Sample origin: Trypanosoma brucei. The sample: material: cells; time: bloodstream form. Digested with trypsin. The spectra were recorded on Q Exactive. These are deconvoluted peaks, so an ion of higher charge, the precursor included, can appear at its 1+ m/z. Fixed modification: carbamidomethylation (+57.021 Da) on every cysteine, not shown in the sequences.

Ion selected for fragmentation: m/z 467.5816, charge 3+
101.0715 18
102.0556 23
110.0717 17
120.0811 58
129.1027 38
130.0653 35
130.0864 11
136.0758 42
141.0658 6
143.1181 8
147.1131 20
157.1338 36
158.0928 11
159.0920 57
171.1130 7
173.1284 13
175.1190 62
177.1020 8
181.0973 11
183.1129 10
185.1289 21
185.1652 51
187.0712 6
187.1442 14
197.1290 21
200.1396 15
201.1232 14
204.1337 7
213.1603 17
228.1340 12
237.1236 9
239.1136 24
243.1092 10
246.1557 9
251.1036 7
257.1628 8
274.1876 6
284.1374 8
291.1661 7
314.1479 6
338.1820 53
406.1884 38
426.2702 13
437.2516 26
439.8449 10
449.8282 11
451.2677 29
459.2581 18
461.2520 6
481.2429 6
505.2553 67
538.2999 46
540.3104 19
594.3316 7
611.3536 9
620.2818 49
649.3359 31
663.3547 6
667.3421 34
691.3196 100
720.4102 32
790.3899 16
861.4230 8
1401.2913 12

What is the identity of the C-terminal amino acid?
Arginine, R.

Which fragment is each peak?
ion	m/z
y1	175.1190
y2	246.1557
y3	406.1884
y4	505.2553
y5	620.2818
y6	691.3196
y7	790.3899
y8	861.4230
b2	185.1289
b5	540.3104
b6	611.3536
y1-NH3	158.0928
b6-NH3	594.3316
a2	157.1338
internal NQA	314.1479
imm(Q)	101.0715

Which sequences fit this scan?
- ALINQAVADVCAR (prob. 0.99)

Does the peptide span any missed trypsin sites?
None.

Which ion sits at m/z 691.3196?
The ion at m/z 691.3196 is y6, corresponding to the last 6 residues (ADVCAR), charge 1+.

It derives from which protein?
ATP-dependent DEAD/H RNA helicase, putative (Tb03.48O8.220, Q582X2), residues 1080 to 1092.

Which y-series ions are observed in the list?
y1, y2, y3, y4, y5, y6, y7 and y8.